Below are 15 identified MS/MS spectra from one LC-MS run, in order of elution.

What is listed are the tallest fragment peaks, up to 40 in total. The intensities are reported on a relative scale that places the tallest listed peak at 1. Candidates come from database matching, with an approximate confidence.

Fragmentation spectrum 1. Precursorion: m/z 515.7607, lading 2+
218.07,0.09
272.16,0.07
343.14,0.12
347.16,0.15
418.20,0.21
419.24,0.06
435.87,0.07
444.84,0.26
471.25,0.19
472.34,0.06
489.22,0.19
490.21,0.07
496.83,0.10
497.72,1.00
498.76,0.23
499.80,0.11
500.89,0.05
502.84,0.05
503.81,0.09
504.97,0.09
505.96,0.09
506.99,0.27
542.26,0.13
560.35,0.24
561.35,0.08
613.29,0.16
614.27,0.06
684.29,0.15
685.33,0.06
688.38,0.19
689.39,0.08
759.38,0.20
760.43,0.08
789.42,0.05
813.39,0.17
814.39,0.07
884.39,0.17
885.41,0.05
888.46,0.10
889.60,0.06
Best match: AAEAQAAAEAK (confident)
Error: -2.2 ppm; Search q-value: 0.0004
Peaks accounted for:
mz,ion
218.07,y2
272.16,b3
343.14,b4
347.16,y3
418.20,y4
419.24,y4 iso1
435.87,y9-H2O++
444.84,y9++
471.25,b5 or y5-H2O
489.22,y5
490.21,y5 iso1
506.99,prec-H2O++
542.26,b6
560.35,y6
561.35,y6 iso1
613.29,b7
614.27,b7 iso1
684.29,b8
685.33,b8 iso1
688.38,y7
689.39,y7 iso1
759.38,y8
760.43,y8 iso1
813.39,b9
814.39,b9 iso1
884.39,b10
885.41,b10 iso1
888.46,y9
889.60,y9 iso1

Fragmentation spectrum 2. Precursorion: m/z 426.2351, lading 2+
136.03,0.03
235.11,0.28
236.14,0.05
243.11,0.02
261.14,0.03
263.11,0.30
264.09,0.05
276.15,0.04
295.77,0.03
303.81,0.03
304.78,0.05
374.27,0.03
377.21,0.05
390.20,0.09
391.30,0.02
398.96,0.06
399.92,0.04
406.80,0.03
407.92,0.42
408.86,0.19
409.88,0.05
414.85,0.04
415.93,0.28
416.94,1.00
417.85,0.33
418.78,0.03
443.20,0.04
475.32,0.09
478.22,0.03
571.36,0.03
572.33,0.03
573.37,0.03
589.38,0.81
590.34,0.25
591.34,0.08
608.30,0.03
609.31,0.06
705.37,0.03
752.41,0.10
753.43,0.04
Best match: VYNTLNK (confident)
Error: +0.9 ppm; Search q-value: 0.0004
Peaks accounted for:
mz,ion
136.03,immonium Y
235.11,a2
243.11,y2-H2O
261.14,y2
263.11,b2
374.27,y3
377.21,b3
416.94,prec-H2O++
475.32,y4
478.22,b4
571.36,y5-H2O
572.33,y5-NH3
589.38,y5
590.34,y5 iso1
591.34,b5
705.37,b6
752.41,y6
753.43,y6 iso1

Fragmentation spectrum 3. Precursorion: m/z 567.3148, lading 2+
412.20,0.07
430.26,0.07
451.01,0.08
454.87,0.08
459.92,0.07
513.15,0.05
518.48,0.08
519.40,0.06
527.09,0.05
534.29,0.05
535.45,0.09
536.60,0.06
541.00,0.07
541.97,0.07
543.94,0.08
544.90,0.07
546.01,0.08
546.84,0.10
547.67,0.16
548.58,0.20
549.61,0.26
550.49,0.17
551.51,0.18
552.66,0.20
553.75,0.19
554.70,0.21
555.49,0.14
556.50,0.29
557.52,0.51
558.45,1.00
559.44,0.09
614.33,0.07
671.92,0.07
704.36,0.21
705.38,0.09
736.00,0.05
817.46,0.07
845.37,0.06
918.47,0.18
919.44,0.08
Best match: TNTITQTQVK (probable)
Error: +5.5 ppm; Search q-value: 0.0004
Peaks accounted for:
mz,ion
412.20,b4-H2O
430.26,b4
459.92,y8++
513.15,b5-H2O
558.45,prec-H2O++
704.36,y6
705.38,y6 iso1
817.46,y7
918.47,y8
919.44,y8 iso1

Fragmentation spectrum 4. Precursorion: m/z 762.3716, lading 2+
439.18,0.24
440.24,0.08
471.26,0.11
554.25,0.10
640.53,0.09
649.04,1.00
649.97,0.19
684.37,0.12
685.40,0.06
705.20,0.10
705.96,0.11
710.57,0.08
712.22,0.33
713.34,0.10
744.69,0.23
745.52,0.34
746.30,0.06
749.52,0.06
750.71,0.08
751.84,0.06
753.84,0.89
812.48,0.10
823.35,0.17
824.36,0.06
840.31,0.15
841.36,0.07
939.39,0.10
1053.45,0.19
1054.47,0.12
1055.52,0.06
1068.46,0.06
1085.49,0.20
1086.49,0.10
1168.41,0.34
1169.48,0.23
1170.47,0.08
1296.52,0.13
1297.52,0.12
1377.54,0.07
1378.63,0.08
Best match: NIKDNVQGTDYEK (confident)
Error: +1.5 ppm; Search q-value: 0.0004
Peaks accounted for:
mz,ion
439.18,y3
440.24,y3 iso1
471.26,b4
554.25,y4
649.04,y11++
684.37,b6
685.40,b6 iso1
705.20,y12++
712.22,y6
713.34,y6 iso1
812.48,b7
823.35,y7-NH3
824.36,y7-NH3 iso1
840.31,y7
841.36,y7 iso1
939.39,y8
1053.45,y9
1054.47,y9 iso1
1068.46,b10-NH3
1085.49,b10
1086.49,b10 iso1
1168.41,y10
1169.48,y10 iso1
1296.52,y11
1297.52,y11 iso1
1377.54,b12

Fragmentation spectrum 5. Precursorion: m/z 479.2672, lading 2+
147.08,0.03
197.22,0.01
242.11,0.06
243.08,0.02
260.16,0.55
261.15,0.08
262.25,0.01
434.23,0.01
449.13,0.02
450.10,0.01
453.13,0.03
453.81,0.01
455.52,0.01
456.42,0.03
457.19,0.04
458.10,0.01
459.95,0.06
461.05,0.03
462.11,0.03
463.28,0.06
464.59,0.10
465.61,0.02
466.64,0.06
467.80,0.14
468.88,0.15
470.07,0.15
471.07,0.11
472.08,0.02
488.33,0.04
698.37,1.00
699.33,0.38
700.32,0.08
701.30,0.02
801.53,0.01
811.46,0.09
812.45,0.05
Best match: RSPELDIK (probable)
Error: -9.6 ppm; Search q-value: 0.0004
Peaks accounted for:
mz,ion
147.08,y1
242.11,y2-H2O
260.16,y2
453.13,b4-NH3
488.33,y4
698.37,b6
699.33,b6 iso1
811.46,b7
812.45,b7 iso1

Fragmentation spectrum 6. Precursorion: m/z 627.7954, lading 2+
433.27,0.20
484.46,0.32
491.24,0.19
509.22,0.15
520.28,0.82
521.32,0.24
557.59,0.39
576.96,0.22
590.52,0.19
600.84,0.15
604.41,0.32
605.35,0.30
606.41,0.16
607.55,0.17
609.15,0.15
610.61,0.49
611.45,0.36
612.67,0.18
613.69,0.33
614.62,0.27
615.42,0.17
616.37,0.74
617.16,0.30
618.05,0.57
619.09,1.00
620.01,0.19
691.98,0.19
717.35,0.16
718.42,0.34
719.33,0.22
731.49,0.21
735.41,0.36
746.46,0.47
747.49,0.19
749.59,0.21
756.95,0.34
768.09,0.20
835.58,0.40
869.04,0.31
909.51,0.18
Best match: SGNSYLISNDGK (probable)
Error: -10.0 ppm; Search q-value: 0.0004
Peaks accounted for:
mz,ion
433.27,y4
491.24,b5-H2O
509.22,b5
520.28,y5
521.32,y5 iso1
619.09,prec-H2O++
717.35,b7-H2O
735.41,b7
746.46,y7
747.49,y7 iso1
909.51,y8

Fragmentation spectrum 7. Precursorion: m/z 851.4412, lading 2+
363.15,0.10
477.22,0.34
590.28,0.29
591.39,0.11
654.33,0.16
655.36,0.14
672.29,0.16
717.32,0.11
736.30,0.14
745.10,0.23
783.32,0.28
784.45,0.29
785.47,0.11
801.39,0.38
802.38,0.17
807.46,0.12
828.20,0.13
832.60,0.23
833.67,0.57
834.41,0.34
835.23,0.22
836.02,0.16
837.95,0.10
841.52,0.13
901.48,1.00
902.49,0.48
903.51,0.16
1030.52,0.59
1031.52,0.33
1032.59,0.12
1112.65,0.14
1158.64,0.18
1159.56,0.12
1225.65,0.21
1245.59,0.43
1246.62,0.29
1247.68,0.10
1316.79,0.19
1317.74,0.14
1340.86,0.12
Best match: VNTAASQEPTLLNSEK (confident)
Error: +5.7 ppm; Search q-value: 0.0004
Peaks accounted for:
mz,ion
363.15,y3
477.22,y4
590.28,y5
591.39,y5 iso1
654.33,b7-H2O
672.29,b7
745.10,y14++
783.32,b8-H2O
801.39,b8
802.38,b8 iso1
901.48,y8
902.49,y8 iso1
1030.52,y9
1031.52,y9 iso1
1112.65,b11
1158.64,y10
1159.56,y10 iso1
1225.65,b12
1245.59,y11
1246.62,y11 iso1
1316.79,y12
1317.74,y12 iso1

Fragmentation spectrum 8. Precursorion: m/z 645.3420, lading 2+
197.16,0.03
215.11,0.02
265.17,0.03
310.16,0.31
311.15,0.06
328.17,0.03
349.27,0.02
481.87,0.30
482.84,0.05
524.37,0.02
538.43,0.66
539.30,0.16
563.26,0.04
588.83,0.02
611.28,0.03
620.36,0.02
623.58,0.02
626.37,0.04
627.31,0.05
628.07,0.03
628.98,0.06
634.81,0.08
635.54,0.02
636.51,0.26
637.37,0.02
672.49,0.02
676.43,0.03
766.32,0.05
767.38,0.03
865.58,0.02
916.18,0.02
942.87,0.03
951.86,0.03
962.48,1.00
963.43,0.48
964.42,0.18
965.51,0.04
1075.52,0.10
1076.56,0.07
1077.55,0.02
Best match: LTLPVNSSEAMK (confident)
Error: -0.2 ppm; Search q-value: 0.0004
Peaks accounted for:
mz,ion
197.16,b2-H2O
215.11,b2
310.16,b3-H2O
328.17,b3
349.27,y3
481.87,y9++
524.37,b5
538.43,y10++
620.36,b6-H2O
636.51,prec-H2O++
766.32,y7
767.38,y7 iso1
865.58,y8
962.48,y9
963.43,y9 iso1
1075.52,y10
1076.56,y10 iso1

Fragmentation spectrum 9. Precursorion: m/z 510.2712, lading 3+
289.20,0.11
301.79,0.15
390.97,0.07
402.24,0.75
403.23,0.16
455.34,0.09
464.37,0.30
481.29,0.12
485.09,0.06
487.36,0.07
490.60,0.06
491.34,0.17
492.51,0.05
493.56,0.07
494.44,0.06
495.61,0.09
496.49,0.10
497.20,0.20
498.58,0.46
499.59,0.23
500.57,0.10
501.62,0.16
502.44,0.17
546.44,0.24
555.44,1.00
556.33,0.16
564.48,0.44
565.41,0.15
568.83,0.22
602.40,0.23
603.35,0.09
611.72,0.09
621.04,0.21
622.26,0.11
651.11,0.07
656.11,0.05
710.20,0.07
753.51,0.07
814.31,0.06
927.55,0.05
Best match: EVGGQDLDISIINR (probable)
Error: +1.6 ppm; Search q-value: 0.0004; Protein match: Phosphate-binding protein PstS 1 (pstS1, Q8E5K2); Position in protein: 141-154
Peaks accounted for:
mz,ion
289.20,y2
301.79,y5++
402.24,y3
403.23,y3 iso1
455.34,b9-H2O++
464.37,b9++
555.44,b11-H2O++
564.48,b11++
602.40,y5
603.35,y5 iso1
621.04,b12++
651.11,y12++
814.31,b8
927.55,b9

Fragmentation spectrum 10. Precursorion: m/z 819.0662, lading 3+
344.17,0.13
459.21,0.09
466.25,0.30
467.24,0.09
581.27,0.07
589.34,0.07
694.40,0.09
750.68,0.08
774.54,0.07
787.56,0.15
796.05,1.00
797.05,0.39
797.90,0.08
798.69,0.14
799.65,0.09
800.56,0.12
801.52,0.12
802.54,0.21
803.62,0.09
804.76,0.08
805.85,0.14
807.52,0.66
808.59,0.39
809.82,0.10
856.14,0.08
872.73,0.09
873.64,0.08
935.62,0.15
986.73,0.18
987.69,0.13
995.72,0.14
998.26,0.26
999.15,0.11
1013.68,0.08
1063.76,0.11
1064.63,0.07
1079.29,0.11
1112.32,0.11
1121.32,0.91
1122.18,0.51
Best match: QGLMTTIHAYTGDQMILDGPHR (probable)
Error: -0.7 ppm; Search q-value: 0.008
Peaks accounted for:
mz,ion
466.25,y4
467.24,y4 iso1
581.27,y5
694.40,y6
787.56,y14++
807.52,y7
808.59,y7 iso1
856.14,y15++
935.62,b9-H2O
986.73,b18-H2O++
995.72,b18++
1013.68,y18++
1063.76,b20-H2O++
1079.29,y19++

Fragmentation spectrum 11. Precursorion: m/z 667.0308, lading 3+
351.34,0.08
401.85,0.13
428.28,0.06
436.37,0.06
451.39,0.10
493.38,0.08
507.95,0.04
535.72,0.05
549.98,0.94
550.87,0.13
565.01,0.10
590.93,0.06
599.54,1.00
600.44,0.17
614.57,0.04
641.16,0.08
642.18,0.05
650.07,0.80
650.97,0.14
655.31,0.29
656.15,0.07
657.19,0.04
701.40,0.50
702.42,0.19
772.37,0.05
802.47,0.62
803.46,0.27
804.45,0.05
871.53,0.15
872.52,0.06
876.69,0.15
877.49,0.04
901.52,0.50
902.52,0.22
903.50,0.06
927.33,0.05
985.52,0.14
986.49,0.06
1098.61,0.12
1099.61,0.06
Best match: LGSNDTLAVNIVTPENITK (probable)
Error: +3.6 ppm; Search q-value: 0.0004
Peaks accounted for:
mz,ion
351.34,y6++ or b7++
401.85,y7++
436.37,b9++
451.39,y8++
493.38,b10++
507.95,y9++
549.98,b11++
565.01,y10++
599.54,b12++
614.57,y11++
650.07,y12++ or b13++
701.40,y6 or b7
772.37,b8
802.47,y7
803.46,y7 iso1
871.53,b9 or y16++
876.69,b17++
901.52,y8
902.52,y8 iso1
985.52,b10
986.49,b10 iso1
1098.61,b11
1099.61,b11 iso1

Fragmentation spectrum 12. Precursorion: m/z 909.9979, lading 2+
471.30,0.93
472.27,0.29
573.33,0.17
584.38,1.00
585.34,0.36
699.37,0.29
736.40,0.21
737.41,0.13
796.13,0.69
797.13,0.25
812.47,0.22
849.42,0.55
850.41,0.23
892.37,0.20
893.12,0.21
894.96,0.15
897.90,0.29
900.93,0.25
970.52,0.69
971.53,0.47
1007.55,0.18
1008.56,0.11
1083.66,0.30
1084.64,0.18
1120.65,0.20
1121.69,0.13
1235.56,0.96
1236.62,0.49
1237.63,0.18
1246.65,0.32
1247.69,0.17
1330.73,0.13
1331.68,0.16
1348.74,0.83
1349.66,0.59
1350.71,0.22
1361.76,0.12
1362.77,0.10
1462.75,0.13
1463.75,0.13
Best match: LDKTDYLGTLDIPNLK (confident)
Error: +2.1 ppm; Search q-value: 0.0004
Peaks accounted for:
mz,ion
471.30,y4
472.27,y4 iso1
573.33,b5
584.38,y5
585.34,y5 iso1
699.37,y6
736.40,b6
737.41,b6 iso1
796.13,y14++
812.47,y7
849.42,b7
850.41,b7 iso1
900.93,prec-H2O++
970.52,y9
971.53,y9 iso1
1007.55,b9
1008.56,b9 iso1
1083.66,y10
1084.64,y10 iso1
1120.65,b10
1121.69,b10 iso1
1235.56,b11
1236.62,b11 iso1
1246.65,y11
1247.69,y11 iso1
1330.73,b12-H2O
1331.68,b12-NH3
1348.74,b12
1349.66,b12 iso1
1361.76,y12
1362.77,y12 iso1
1462.75,y13
1463.75,y13 iso1

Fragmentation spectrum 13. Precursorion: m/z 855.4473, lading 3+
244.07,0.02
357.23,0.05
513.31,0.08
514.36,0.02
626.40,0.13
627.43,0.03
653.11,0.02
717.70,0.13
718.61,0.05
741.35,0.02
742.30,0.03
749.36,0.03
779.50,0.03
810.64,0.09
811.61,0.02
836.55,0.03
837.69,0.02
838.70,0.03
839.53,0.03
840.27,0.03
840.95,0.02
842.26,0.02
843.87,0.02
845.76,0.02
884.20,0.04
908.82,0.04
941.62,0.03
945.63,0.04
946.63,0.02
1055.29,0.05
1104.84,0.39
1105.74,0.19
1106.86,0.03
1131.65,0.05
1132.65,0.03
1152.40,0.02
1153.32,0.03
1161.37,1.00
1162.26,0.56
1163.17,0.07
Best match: HLHYVVPSEGSNLWFDNIVIPK (probable)
Error: -0.9 ppm; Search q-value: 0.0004
Peaks accounted for:
mz,ion
357.23,y3
717.70,b13++
749.36,b6
810.64,b14++
884.20,b15++
908.82,y16++
941.62,b16++
945.63,y8
946.63,y8 iso1
1055.29,b18++
1104.84,b19++
1131.65,y9
1132.65,y9 iso1
1161.37,b20++

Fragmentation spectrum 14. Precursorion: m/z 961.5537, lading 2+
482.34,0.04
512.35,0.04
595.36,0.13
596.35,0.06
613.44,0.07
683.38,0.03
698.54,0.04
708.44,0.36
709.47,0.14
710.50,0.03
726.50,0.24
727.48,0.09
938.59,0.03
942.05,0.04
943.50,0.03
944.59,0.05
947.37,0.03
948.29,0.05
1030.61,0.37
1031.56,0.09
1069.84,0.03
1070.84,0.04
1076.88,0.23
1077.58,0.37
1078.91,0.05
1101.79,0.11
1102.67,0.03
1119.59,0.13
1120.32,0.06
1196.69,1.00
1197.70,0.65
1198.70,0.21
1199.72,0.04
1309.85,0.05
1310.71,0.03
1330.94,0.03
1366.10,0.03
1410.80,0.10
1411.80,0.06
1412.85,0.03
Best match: LGDIITIPDQNVEIIIR (probable)
Error: +2.3 ppm; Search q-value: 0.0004; Protein match: S4 domain-containing protein YaaA (yaaA, A0A0E1EK73); Position in protein: 53-69
Peaks accounted for:
mz,ion
512.35,b5
595.36,b6-H2O
613.44,b6
698.54,a7
708.44,b7-H2O
709.47,b7-H2O iso1
726.50,b7
727.48,b7 iso1
938.59,b9
1196.69,y10
1197.70,y10 iso1
1309.85,y11
1310.71,y11 iso1
1410.80,y12
1411.80,y12 iso1

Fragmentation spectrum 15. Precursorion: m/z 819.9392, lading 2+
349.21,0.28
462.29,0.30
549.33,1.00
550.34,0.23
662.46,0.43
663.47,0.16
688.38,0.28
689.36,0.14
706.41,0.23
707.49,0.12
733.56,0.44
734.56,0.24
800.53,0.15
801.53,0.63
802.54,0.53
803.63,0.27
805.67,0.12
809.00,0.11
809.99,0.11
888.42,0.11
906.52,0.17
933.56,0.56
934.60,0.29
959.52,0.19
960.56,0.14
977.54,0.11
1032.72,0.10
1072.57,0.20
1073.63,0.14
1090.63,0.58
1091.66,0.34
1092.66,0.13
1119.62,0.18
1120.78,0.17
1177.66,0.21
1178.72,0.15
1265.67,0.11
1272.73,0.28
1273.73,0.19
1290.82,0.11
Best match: TAEFASVLSALSIDSK (confident)
Error: +7.7 ppm; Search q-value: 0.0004; Protein match: Large ribosomal subunit protein uL4 (rplD, Q8E7T7); Position in protein: 136-151
Peaks accounted for:
mz,ion
349.21,y3
462.29,y4
549.33,y5
550.34,y5 iso1
662.46,y6
663.47,y6 iso1
688.38,b7-H2O
689.36,b7-H2O iso1
706.41,b7
707.49,b7 iso1
733.56,y7
734.56,y7 iso1
801.53,b8-H2O
888.42,b9-H2O
906.52,b9
933.56,y9
934.60,y9 iso1
959.52,b10-H2O
960.56,b10-H2O iso1
977.54,b10
1032.72,y10
1072.57,b11-H2O
1073.63,b11-H2O iso1
1090.63,b11
1091.66,b11 iso1
1119.62,y11
1177.66,b12
1178.72,b12 iso1
1272.73,b13-H2O
1273.73,b13-H2O iso1
1290.82,b13

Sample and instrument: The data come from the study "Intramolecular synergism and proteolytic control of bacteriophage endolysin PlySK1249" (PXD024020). The study's record names Streptococcus agalactiae FSL S3-026 and Streptococcus dysgalactiae subsp. equisimilis SK1249. Enzyme: trypsin. Fragment tolerance: 0.5 m/z.